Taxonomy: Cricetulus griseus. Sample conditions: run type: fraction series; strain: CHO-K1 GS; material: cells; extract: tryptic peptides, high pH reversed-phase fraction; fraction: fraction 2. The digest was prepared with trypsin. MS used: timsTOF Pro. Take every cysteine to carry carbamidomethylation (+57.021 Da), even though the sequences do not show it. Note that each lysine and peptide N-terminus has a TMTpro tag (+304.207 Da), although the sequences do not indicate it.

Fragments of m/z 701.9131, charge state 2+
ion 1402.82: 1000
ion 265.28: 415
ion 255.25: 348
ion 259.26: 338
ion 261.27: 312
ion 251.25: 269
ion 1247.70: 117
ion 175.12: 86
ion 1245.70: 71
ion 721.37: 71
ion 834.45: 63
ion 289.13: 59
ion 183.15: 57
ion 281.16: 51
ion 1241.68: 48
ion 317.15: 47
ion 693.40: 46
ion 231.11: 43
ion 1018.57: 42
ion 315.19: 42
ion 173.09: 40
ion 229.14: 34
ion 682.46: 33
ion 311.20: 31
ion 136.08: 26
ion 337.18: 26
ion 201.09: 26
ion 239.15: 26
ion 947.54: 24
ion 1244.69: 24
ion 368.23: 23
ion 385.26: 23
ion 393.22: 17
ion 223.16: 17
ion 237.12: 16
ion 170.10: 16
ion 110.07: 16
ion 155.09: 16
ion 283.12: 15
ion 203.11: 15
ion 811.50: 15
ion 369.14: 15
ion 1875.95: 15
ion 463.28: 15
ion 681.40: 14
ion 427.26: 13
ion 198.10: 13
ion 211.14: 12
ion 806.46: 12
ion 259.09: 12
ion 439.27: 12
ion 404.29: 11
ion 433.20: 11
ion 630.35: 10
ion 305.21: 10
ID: SAEELLAPLR, 0.90
Chemical formula: C56[13C]7H108N14[15N]2O19
Mass error: -2.5 ppm
Organism: Cricetulus griseus
Residues the ladder does not order: S1-A2, P8-L9
Fragment assignments:
1402.82: precursor
175.12: y1
721.37: b4
834.45: b5
693.40: precursor-NH3 2+
1018.57: b7
682.46: y6
947.54: b6
368.23: y3-NH3
385.26: y3
811.50: y7
463.28: b2
806.46: a5
439.27: y4-NH3